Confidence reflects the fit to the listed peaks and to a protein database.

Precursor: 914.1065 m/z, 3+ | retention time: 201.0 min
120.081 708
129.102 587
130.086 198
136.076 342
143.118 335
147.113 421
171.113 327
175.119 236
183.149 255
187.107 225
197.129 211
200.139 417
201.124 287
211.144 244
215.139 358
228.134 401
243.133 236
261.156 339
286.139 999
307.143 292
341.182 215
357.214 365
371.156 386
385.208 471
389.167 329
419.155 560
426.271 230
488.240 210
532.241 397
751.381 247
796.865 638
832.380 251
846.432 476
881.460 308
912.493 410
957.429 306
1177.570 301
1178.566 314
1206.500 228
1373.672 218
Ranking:
1) AVDVLSELSYAPM(+15.99)TPDHFPSLFC(+57.02)K | strong, 90%
Monoisotopic mass: 2739.2924 Da
Precursor error: +1.9 ppm
Intensity explained: 52%
Bonds covered: 9 of 23
Residues the ladder does not order: A1-V2, L5-L8, S9-Y10, P12-F18, P19-F22
Fragment matches: Imm-F = 120.08 | y1-H2O = 129.10 | y1-NH3 = 130.09 | Imm-Y = 136.08 | a2 = 143.12 | y1 = 147.11 | b2 = 171.11 | int. LS = 201.12 | int. EL-CO = 215.14 | int. EL = 243.13 | b3 = 286.14 | y2 = 307.14 | a4 = 357.21 | b4 = 385.21 | y6 = 751.38 | y13²⁺ = 796.87 | y14²⁺ = 832.38 | y16²⁺ = 957.43

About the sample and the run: The sample analysed here came from Homo sapiens. Sample conditions: strain: SUM159; material: cancer cells; resistance: MZ1-resistant; extract: total proteome. Digestion: trypsin. Fragmented using HCD.